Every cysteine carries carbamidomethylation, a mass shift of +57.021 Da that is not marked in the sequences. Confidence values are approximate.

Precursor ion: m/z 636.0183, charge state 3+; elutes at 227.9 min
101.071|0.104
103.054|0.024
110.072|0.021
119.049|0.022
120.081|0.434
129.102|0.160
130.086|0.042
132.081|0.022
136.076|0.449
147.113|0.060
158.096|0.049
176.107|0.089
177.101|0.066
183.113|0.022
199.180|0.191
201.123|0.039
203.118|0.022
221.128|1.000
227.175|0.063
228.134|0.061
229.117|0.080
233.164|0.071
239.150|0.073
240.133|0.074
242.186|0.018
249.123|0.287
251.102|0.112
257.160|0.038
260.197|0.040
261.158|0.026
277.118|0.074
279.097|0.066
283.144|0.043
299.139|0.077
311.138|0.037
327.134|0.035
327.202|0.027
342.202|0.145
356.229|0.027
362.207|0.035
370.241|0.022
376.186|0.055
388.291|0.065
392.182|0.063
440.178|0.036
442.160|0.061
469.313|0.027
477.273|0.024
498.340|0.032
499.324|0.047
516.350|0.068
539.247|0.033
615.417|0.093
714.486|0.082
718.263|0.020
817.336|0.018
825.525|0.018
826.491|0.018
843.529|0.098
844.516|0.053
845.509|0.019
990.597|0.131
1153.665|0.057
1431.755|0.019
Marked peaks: imm(Q) (101.07), imm(F) (120.08), y1-H2O+ (129.10), y1-NH3+ (130.09), imm(Y) (136.08), y1+ (147.11), int II-CO (199.18), int ID-CO (201.12), a2+ (221.13), int II (227.18), int VQ (228.13), int ID (229.12), int FI-CO (233.16), y2-H2O+ (242.19), b2+ (249.12), int DY-CO (251.10), int QK (257.16), y2+ (260.20), int FI (261.16), int FE (277.12), int DY (279.10), int YF-CO (283.14), int YY-CO (299.14), int YF (311.14), int YY (327.13), int VVQ (327.20), int IID (342.20), int VQK (356.23), b3+ (362.21), int FEV (376.19), y3+ (388.29), int IDY (392.18), int YFE (440.18), int DYY (442.16), int VQKL (469.31), y4-H2O+ (498.34), y4-NH3+ (499.32), y4+ (516.35), int YFEV (539.25), y5+ (615.42), y6+ (714.49), y7-H2O+ (825.53), y7+ (843.53), y8+ (990.60), y9+ (1153.67), y11+ (1431.76)
Top candidate: TFIIDYYFEVVQKLK, confident
PTMs: none
Elemental formula: C94H140N18O24
Monoisotopic mass: 1905.0288 Da
Intensity explained: 88%
Bonds covered: 12 of 14
Protein: Copine-3 (CPNE3, O75131)
Organism: Homo sapiens
Order taken from the database: T1-F2, D5-Y6

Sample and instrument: Species sampled: Homo sapiens. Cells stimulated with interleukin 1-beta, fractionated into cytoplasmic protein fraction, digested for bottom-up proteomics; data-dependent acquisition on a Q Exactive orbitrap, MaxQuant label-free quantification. The sample: material: primary fibroblasts; treatment: interleukin 1-beta; extract: cytoplasmic fraction; method: Q Exactive, data-dependent, label-free. Digestion protease: trypsin. The fragments were produced by HCD.